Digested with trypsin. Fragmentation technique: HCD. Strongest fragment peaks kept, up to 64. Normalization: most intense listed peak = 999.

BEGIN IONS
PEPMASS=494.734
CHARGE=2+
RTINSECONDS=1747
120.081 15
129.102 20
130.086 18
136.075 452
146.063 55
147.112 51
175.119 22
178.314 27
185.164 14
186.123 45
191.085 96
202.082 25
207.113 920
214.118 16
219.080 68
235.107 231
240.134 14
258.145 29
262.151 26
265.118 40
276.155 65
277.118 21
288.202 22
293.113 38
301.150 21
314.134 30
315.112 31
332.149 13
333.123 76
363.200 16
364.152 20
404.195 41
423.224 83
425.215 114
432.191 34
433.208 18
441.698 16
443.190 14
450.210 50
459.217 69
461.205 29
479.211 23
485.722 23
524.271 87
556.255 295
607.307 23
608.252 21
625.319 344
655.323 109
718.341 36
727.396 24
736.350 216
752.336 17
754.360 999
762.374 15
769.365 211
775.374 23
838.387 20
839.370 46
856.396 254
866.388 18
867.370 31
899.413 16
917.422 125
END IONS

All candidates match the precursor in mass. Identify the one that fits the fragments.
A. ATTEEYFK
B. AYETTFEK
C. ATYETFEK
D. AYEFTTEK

Best fit: B

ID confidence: 99%
Ion assignments: 147.112 y1 +K | 276.155 y2 +E | 423.224 y3 +F | 524.271 y4 +T | 625.319 y5 +T | 754.360 y6 +E | 917.422 y7 +Y | 459.217 y7++ | 235.107 b2 +AY | 364.152 b3 +E | 129.102 y1-H2O | 130.086 y1-NH3 | 258.145 y2-H2O | 607.307 y5-H2O | 736.350 y6-H2O | 899.413 y7-H2O | 450.210 y7-H2O++ | 207.113 a2 | 265.118 int. YE-CO | 277.118 int. FE | 293.113 int. YE | 479.211 int. ETTF | 120.081 imm. F | 136.075 imm. Y